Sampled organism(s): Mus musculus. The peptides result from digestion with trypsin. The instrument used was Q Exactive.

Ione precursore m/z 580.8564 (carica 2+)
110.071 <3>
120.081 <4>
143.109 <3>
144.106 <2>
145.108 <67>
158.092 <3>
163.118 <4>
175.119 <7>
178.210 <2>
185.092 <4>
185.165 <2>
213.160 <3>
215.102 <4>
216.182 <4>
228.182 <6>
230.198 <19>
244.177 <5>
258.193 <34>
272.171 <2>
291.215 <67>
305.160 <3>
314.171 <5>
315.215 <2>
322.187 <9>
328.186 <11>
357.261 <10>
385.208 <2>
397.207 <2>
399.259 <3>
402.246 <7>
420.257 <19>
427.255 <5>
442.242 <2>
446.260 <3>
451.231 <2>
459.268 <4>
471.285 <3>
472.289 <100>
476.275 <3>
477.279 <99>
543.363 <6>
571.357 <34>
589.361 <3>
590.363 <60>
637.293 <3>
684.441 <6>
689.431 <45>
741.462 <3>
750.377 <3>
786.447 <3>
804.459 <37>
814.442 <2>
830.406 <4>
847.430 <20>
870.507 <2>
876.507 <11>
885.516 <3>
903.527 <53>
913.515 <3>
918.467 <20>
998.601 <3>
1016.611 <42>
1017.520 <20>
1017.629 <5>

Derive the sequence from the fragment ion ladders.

The precursor m/z of 580.8564 at charge 2+ translates to a neutral mass of 1159.698 Da.

y ladder (C-terminus first), start = water + proton (19.018):
y1 291.215: +272.197 = K(+144.10)
y2 420.257: +129.042 = E
y3 477.279: +57.022 = G
y4 590.363: +113.084 = L/I
y5 689.431: +99.068 = V
y6 804.459: +115.028 = D
y7 903.527: +99.068 = V
Whole peptide (MH+) minus the last y ion: 257.18 = L/I with the terminal +144.10

The b series is read from the N-terminus and starts from a proton (1.007):
b1 258.193: +257.186 = L/I with the terminal +144.10
b2 357.261: +99.068 = V
b3 472.289: +115.028 = D
b4 571.357: +99.068 = V
b5 684.441: +113.084 = L/I
b6 741.462: +57.021 = G
b7 870.507: +129.045 = E
Gap from the last b ion to MH+ - H2O: 272.19 = K(+144.10)

Peptide: (itraq4)-IVDVIGEK(itraq4) | calculated mass: 1159.706 Da. Telling L from I takes more than these masses.

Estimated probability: 90%
Explained peaks: 472.289: b3+, 477.279: y3+, 291.215: y1+, 145.108: cleaved tag, 590.363: y4+, 903.527: y7+, 689.431: y5+, 804.459: y6+, 571.357: b4+, 258.193: b1+, 420.257: y2+, 230.198: a1+, 328.186: int. DVI, 357.261: b2+, 402.246: y2-H2O+, 684.441: b5+, 543.363: a4+, 314.171: int. VDV, 427.255: int. VDVI, 215.102: int. VD, 459.268: y3-H2O+, 885.516: y7-H2O+, 213.160: int. VI, 741.462: b6+, 786.447: y6-H2O+, 870.507: b7+, 385.208: int. DVIG, 185.165: int. VI-CO